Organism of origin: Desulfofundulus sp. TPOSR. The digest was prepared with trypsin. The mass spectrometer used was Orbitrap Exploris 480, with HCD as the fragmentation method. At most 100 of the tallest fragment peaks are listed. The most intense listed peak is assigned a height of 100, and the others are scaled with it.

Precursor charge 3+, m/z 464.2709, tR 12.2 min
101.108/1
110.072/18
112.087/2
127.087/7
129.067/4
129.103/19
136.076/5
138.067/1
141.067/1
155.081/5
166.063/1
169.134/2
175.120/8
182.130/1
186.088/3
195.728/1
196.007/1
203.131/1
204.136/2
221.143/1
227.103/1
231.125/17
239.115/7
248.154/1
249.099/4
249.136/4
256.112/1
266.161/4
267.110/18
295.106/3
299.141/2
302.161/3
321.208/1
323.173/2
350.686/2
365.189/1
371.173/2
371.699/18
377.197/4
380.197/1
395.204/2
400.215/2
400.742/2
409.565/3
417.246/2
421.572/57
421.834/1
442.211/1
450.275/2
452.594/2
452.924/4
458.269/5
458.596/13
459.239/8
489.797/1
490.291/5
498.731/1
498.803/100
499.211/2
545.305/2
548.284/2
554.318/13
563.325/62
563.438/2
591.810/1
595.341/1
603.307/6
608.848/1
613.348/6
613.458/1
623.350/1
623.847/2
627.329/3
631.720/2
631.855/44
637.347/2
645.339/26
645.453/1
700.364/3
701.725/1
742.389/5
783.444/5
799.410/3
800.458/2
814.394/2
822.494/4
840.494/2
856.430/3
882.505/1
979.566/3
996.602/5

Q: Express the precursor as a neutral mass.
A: Multiplying (m/z − 1.00728) by 3 gives a neutral mass of 1389.791 Da.

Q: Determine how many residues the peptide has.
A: It has 12 residues.

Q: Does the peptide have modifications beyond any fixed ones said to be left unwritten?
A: No modification to report.

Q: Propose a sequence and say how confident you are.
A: KHEPVGIGRLER (firm, 99%)

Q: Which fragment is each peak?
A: y9(2+) (498.803); y10(2+) (563.325); y11(3+) (421.572); y11(2+) (631.855); int HE (267.110); immonium H (110.072); precursor-NH3(3+) (458.596); y10-H2O(2+) (554.318); y1 (175.120); int HE-CO (239.115); y5-NH3 (613.348); y7-NH3 (783.444); y9-NH3(2+) (490.291); y9 (996.602); precursor-H2O(3+) (458.269); b2-NH3 (249.136); b3-H2O (377.197); b2 (266.161); int HE-H2O (249.099); y9-NH3 (979.566); immonium R-NH3 (112.087); b3 (395.204); y7(2+) (400.742); y8(2+) (450.275); y3 (417.246); y3-NH3 (400.215); y9-H2O(2+) (489.797); b11(2+) (608.848); y11-NH3(2+) (623.350); a1 (101.108); int EP (227.103); y8-NH3 (882.505); b2-H2O (248.154)